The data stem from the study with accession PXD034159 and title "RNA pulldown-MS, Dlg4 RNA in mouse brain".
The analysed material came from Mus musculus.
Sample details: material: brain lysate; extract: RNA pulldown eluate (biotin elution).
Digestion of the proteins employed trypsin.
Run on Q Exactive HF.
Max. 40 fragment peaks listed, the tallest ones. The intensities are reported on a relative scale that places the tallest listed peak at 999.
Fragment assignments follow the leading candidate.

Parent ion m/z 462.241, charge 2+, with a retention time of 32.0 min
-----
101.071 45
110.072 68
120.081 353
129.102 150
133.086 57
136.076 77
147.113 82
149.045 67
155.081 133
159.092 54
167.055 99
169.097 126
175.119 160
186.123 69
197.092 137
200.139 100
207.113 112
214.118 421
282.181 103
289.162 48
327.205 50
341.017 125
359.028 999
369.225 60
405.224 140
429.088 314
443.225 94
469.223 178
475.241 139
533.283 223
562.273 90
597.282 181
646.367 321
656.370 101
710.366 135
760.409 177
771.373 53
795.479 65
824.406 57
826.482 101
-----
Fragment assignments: Imm-Q 101.071, Imm-F 120.081, y1 175.119, a2 186.123, b2-NH3 197.092, b2 214.118, b3 327.205, y3-CH4SO 405.224, y3 469.223, y4-CH4SO 533.283, y4 597.282, y5-CH4SO 646.367, y5 710.366, y6-CH4SO 760.409, y6 824.406
Interpretation: VNIQFM(+15.99)R [99%]
Molecular formula: C40H66N12O11S; Calculated monoisotopic mass: 922.4695 Da; Matched intensity: 44%; Cleavages seen: 5 of 6; Protein match: Rab11 family-interacting protein 2 (Rab11fip2, G3XA57); Residues: 138-144; Residues the ladder does not order: F5-M6